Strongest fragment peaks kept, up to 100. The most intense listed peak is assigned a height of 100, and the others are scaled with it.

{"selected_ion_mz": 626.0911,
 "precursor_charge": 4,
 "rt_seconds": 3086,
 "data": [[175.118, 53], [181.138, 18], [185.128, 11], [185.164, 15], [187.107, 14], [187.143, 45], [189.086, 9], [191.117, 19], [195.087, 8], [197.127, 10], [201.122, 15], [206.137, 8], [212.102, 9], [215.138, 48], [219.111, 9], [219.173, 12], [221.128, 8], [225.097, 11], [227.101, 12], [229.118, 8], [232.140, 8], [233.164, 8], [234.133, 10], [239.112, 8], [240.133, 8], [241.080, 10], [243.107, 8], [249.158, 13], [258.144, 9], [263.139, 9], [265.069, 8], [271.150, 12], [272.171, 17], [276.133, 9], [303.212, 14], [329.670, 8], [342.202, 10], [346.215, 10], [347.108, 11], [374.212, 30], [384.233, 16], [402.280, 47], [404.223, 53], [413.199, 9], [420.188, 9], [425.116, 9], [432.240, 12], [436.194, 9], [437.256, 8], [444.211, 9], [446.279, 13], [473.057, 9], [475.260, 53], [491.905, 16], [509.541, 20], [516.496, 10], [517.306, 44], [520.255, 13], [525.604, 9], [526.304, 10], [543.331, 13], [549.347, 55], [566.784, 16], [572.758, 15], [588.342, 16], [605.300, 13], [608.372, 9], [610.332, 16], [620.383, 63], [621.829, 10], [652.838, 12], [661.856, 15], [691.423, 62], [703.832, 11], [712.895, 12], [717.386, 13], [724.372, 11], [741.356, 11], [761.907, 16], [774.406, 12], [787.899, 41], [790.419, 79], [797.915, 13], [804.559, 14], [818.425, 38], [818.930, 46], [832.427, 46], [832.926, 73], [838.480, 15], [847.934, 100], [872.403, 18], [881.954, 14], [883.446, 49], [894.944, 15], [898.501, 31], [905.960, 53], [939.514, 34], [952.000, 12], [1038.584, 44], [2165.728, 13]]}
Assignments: y1 (175.118), y2 (303.212), y3 (402.280), y4 (549.347), y5 (620.383), y6 (691.423), y6 2+ (346.215), y7 (838.480), y16 2+ (898.501), b15 2+ (832.427), b16 2+ (905.960), b11-NH3 2+ (652.838), b14-H2O 2+ (787.899), p-NH3 4+ (621.829), b15 2+ M+1 (832.926)
Putative peptide: KGYTQQLAFRQPSSAFAAFVKR
Certainty: 90%
PTMs: none
Precursor error: +0.6 ppm
Intensity explained: 28%
Protein's organism: Homo sapiens

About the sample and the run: Source organism: Homo sapiens. Conditioned medium (secretome) from SILAC-labelled POPX2-knockdown and control MDA-MB-231 cells, mixed, fractionated into 10 fractions, digested and analysed by LC-MS/MS on a Q Exactive. Recorded for this sample: strain: MDA-MB-231; material: conditioned medium (secretome); method: SILAC, Q Exactive. Peptides were generated by digestion with trypsin. The technique used to fragment the peptides was HCD.